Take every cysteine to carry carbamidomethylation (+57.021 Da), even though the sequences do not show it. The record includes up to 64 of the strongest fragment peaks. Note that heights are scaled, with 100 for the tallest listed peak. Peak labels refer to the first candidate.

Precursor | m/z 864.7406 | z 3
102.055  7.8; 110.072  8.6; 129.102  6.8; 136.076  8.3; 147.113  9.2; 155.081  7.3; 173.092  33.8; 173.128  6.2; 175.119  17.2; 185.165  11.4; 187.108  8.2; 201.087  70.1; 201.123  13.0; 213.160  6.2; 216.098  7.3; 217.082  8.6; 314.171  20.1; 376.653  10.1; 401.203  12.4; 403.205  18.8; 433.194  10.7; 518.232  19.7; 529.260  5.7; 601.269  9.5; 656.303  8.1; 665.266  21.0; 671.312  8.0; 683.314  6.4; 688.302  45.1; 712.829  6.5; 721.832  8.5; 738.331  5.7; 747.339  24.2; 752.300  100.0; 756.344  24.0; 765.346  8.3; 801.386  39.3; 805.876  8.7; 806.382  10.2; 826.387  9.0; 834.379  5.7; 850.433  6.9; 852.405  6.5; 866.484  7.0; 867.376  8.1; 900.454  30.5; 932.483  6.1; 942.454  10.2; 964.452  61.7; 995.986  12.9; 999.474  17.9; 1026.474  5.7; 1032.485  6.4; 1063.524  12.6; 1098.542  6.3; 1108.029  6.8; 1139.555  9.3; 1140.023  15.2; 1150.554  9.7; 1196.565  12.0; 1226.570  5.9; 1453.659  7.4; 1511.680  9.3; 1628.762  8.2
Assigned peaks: {"y1": 175.119, "y3": 403.205, "y4": 518.232, "y5": 665.266, "y6": 752.300, "y6++": 376.653, "y7++": 433.194, "y8": 964.452, "y9": 1063.524, "y10": 1150.554, "y13": 1453.659, "y15++": 852.405, "y18++": 1032.485, "y20++": 1140.023, "y21++": 1196.565, "b2": 201.087, "b3": 314.171, "b4": 401.203, "b5": 529.260, "b9": 1026.474, "b10": 1139.555, "b12++": 671.312, "b13++": 721.832, "b14++": 765.346, "b15": 1628.762, "y5-CH4SO": 601.269, "y6-CH4SO": 688.302, "y7-CH4SO": 801.386, "y8-CH4SO": 900.454, "y20-CH4SO++": 1108.029, "b13-H2O++": 712.829, "b14-H2O": 1511.680, "b14-H2O++": 756.344, "b15-H2O++": 805.876, "a2": 173.092, "internal-LS-CO": 173.128, "internal-VL-CO": 185.165, "internal-SV": 187.108, "internal-LS": 201.123, "internal-VL": 213.160, "internal-SQ": 216.098, "internal-DT": 217.082, "imm(E)": 102.055, "imm(H)": 110.072, "b15-H2O++ iso1": 806.382}
Rank 1: AELSQMQTHISDTSVVLSM(+15.99)DNNR, 99%
Molecular formula: C104H174N32O41S2
Precursor error: +1.7 ppm
Neutral mass: 2591.200 Da
Residues the ladder does not order: A1-E2, M6-T8, S11-D12

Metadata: Sample origin: Homo sapiens. Experimental condition: material: saliva; clinical group: healthy; fraction: 4. Method used for fragmentation: HCD.